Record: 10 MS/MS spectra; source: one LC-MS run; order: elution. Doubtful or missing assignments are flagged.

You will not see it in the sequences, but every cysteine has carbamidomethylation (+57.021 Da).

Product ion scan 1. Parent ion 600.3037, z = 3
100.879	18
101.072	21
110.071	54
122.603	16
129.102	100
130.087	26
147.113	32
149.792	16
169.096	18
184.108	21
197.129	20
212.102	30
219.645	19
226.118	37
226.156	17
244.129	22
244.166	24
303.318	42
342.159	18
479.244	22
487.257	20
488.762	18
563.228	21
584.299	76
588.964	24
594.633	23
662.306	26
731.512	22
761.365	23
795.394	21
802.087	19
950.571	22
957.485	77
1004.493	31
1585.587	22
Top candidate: KPNLHGYGHPNPPNEK
ID confidence: 90%
Molecular formula: C80H119N25O23 | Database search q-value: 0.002
Marked peaks:
ion	m/z
y1	147.113
y4	487.257
y4 2+	244.129
y5	584.299
y7	795.394
b2	226.156
b9	1004.493
y1-H2O	129.102
y1-NH3	130.087
parent-NH3 3+	594.633
imm H	110.071

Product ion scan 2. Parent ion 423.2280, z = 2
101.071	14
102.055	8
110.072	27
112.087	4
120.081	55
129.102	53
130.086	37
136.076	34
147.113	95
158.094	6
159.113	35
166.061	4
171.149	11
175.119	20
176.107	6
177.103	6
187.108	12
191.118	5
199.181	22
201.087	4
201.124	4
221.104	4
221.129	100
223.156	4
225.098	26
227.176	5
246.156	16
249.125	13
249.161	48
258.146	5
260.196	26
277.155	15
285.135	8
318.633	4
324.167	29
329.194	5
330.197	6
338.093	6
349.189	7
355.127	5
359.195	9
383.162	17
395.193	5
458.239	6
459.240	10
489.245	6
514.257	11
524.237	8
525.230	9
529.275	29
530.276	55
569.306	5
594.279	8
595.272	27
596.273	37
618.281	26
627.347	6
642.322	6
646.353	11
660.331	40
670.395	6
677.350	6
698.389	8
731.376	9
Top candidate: IYHIDGK
ID confidence: 90%
Molecular formula: C39H60N10O11 | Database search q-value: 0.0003
Marked peaks:
ion	m/z
y1	147.113
y5	569.306
b2	277.155
b5	642.322
y1-H2O	129.102
y1-NH3	130.086
y2-NH3	187.108
a2	249.161
imm H	110.072
imm Y	136.076

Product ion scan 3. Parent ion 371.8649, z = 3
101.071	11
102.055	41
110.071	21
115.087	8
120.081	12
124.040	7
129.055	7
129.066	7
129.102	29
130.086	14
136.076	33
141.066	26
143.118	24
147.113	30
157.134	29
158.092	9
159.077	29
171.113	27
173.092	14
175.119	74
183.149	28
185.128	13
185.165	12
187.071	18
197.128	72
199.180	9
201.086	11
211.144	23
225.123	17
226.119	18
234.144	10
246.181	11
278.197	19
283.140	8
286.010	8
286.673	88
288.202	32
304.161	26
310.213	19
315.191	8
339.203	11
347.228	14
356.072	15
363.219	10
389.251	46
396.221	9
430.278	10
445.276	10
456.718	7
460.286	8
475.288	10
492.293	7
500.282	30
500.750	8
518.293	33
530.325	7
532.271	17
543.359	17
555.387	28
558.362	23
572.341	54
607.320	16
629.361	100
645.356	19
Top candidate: IAANHDVFAR
ID confidence: 99%
Molecular formula: C49H76N16O14 | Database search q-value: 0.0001
Marked peaks:
ion	m/z
y1	175.119
y4	492.293
y5	607.320
y5 2+	304.161
y9 2+	500.750
b2	185.128
y1-NH3	158.092
y8-NH3 2+	456.718
a2	157.134
imm H	110.071
imm F	120.081

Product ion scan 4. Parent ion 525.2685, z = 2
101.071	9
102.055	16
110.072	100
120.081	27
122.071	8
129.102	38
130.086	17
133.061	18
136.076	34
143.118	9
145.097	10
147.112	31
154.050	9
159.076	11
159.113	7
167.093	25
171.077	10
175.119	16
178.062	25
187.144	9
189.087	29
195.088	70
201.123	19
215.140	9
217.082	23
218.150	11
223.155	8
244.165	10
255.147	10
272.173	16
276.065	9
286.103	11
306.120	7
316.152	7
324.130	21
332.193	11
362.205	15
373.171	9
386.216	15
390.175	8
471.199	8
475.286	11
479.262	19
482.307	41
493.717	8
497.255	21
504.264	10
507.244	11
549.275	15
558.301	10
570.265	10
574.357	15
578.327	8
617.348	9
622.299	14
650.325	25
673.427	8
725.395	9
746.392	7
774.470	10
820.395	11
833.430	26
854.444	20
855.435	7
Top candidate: DCTVVISQK
ID confidence: 90%
Molecular formula: C43H76N12O16S | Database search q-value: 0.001
Marked peaks:
ion	m/z
y1	147.112
y3	362.205
y4	475.286
y5	574.357
y6	673.427
y7	774.470
b2	276.065
y1-H2O	129.102
y1-NH3	130.086
imm Q	101.071
Probably mixed in: GHEFVFNAK/2 at m/z 524.76, with b2 195.088, y2 218.150, b3 324.130, y3 332.193, b4 471.199, y4 479.262, b5 570.265, y5 578.327, y6 725.395, y7 854.444

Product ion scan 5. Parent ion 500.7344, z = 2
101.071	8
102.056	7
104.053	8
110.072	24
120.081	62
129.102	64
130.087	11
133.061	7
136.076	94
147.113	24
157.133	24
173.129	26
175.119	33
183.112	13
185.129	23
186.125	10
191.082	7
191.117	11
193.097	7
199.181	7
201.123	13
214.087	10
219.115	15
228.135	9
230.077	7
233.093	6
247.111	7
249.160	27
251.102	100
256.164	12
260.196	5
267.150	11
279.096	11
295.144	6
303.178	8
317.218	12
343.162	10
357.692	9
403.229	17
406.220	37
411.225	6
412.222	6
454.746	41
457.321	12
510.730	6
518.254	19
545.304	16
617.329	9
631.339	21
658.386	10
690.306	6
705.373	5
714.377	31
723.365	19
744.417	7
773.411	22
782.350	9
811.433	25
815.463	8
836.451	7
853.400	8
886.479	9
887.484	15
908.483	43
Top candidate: FADDLYEK
ID confidence: 90%
Molecular formula: C46H65N9O16 | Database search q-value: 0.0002
Marked peaks:
ion	m/z
y1	147.113
y6	782.350
y7	853.400
b2	219.115
y1-H2O	129.102
y1-NH3	130.087
a2	191.117
imm E	102.056
imm F	120.081
imm Y	136.076
Probably mixed in: DYEGKPPPVDLDR/3 at m/z 500.91, with y1 175.119, b2 279.096, y3 403.229, y4 518.254, y5 617.329, b6 690.306, y6 714.377, y7 811.433, y8 908.483

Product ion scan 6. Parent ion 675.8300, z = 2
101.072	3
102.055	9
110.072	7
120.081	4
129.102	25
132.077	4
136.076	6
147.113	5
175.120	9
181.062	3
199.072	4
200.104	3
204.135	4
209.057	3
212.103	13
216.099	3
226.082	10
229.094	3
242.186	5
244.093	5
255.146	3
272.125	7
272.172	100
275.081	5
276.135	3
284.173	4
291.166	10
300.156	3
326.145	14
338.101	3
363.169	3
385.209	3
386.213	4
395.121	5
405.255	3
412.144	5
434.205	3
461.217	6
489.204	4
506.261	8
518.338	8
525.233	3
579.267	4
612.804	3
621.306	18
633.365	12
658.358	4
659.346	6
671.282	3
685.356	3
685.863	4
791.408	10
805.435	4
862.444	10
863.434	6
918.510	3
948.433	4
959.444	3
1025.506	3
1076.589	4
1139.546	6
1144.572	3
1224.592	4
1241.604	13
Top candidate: NCSAILLSETDK
ID confidence: 80%
Marked peaks:
ion	m/z
y1	147.113
y5	579.267
y7	805.435
y8	918.510
y10	1076.589
b2	275.081
y1-H2O	129.102
imm E	102.055

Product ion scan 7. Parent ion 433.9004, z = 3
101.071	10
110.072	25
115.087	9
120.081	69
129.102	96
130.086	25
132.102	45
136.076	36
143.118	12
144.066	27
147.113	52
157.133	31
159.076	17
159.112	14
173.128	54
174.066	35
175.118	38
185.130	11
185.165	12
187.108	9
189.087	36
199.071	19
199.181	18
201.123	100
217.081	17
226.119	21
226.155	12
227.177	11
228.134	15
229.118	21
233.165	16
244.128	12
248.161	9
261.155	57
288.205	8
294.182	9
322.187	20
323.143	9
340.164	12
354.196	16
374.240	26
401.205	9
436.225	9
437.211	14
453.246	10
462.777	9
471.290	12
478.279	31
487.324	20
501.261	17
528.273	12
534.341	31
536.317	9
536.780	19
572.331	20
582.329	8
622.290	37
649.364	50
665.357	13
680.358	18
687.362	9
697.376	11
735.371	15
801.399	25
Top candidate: GGIASLNDHFLR
ID confidence: 99%
Molecular formula: C57H90N18O17 | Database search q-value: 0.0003
Marked peaks:
ion	m/z
y1	175.118
y2	288.205
y4	572.331
y5	687.362
y6	801.399
y6 2+	401.205
y8 2+	501.261
y9 2+	536.780
b3	228.134
y9-NH3 2+	528.273
imm H	110.072
imm F	120.081

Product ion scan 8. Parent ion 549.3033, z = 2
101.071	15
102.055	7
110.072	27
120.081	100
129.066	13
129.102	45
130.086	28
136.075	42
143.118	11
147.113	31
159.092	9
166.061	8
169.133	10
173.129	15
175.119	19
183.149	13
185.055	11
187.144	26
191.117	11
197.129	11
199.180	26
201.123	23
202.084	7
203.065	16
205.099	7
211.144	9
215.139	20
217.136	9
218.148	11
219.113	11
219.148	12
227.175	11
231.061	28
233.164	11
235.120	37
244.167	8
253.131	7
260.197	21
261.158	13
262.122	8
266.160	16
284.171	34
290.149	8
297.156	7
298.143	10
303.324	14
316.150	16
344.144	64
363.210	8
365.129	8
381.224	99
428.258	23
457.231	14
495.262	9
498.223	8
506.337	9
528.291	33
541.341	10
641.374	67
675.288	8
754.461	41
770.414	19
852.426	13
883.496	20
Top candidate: DDLIIFPHK
ID confidence: 99%
Molecular formula: C52H80N12O14 | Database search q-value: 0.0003
Marked peaks:
ion	m/z
y1	147.113
y2	284.171
y3	381.224
y4	528.291
y5	641.374
y6	754.461
b2	231.061
b3	344.144
b4	457.231
y1-H2O	129.102
y1-NH3	130.086
y2-H2O	266.160
a2	203.065
a3	316.150
int LI-CO	199.180
int LI	227.175
int IF-CO	233.164
int PH	235.120
int IF	261.158
imm H	110.072
imm F	120.081

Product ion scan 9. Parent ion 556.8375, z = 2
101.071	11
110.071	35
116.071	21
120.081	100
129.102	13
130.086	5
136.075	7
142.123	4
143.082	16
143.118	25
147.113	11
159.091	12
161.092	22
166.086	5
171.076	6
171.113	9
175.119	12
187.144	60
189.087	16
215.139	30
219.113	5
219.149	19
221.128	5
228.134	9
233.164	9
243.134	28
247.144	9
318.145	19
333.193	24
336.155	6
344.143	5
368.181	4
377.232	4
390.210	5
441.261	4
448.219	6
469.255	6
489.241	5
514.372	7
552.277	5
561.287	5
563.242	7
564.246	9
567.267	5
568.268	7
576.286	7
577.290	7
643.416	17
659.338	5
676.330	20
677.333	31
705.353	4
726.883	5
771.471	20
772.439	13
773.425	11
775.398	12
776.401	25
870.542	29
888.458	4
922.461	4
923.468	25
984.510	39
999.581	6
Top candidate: LEVQEIILR
ID confidence: 99%
Molecular formula: C50H89N13O15 | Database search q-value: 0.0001
Marked peaks:
ion	m/z
y1	175.119
y4	514.372
y5	643.416
y6	771.471
y7	870.542
y8	999.581
b2	243.134
y6-H2O 2+	377.232
a2	215.139
imm Q	101.071

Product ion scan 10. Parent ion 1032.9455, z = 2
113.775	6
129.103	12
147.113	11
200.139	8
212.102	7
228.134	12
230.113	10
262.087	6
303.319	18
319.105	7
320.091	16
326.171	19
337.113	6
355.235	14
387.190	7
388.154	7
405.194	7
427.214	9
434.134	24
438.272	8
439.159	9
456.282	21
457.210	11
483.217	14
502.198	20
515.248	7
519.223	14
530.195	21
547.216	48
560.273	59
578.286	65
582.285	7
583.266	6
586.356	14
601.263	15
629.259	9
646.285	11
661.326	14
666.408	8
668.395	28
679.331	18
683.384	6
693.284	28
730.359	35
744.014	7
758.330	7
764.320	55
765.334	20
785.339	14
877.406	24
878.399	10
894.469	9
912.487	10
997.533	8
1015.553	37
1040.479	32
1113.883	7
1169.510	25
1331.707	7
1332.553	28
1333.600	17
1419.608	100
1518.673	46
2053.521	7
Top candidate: DGM[+15.9949]NLVSYEYIACQEEK
ID confidence: 99%
Molecular formula: C87H133N21O33S2 | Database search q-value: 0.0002
Marked peaks:
ion	m/z
y1	147.113
y3	405.194
y5	693.284
y6	764.320
y7	877.406
y8	1040.479
y9	1169.510
y11	1419.608
y12	1518.673
b3	320.091
b4	434.134
b5	547.216
b6	646.285
y1-H2O	129.103
y3-H2O	387.190
y4-H2O	515.248
b5-CH4SO	483.217
b5-NH3	530.195
b6-CH4SO	582.285
b6-NH3	629.259
a5	519.223
int NL-CO	200.139
int NL	228.134
int M[+15.9949]N	262.087
int GM[+15.9949]N	319.105

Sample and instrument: For digestion, trypsin was used. Precursors were fragmented using HCD.